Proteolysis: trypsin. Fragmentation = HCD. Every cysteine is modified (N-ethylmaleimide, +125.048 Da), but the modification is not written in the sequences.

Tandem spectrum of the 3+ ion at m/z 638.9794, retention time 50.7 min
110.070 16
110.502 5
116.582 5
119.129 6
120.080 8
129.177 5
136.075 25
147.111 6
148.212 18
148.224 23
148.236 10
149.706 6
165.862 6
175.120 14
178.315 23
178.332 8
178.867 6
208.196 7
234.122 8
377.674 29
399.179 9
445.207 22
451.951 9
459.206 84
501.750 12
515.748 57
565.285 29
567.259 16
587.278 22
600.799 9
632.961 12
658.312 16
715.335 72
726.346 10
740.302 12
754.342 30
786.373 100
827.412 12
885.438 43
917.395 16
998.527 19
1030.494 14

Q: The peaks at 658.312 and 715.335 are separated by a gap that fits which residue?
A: The interval measures 57.023 and matches glycine (G), residue mass 57.021.

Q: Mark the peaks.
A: 175.120 y1 +R | 587.278 y5 | 658.312 y6 +A | 715.335 y7 +G | 786.373 y8 +A | 885.438 y9 +V | 998.527 y10 +L | 827.412 y15(2+) | 399.179 b3 +NFH | 754.342 b6 +AFH | 377.674 b6(2+) | 917.395 b7 +Y | 459.206 b7(2+) | 1030.494 b8 +L | 515.748 b8(2+) | 565.285 b9(2+) +V | 600.799 b10(2+) +A | 234.122 a2 | 726.346 a6 | 110.070 immonium H | 120.080 immonium F | 136.075 immonium Y

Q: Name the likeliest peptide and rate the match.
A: NFHAFHYLVAGAGPEER
Est. probability: 0.99

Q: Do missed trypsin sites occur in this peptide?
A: Count: 0.

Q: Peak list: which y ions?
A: y1, y5, y6, y7, y8, y9, y10 and y15.

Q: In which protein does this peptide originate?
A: chitin synthase (Rt10032_c02g1003, A0A511KAK2, Rhodotorula toruloides), residues 224 to 240; the same sequence is also encoded elsewhere (other genes: 3).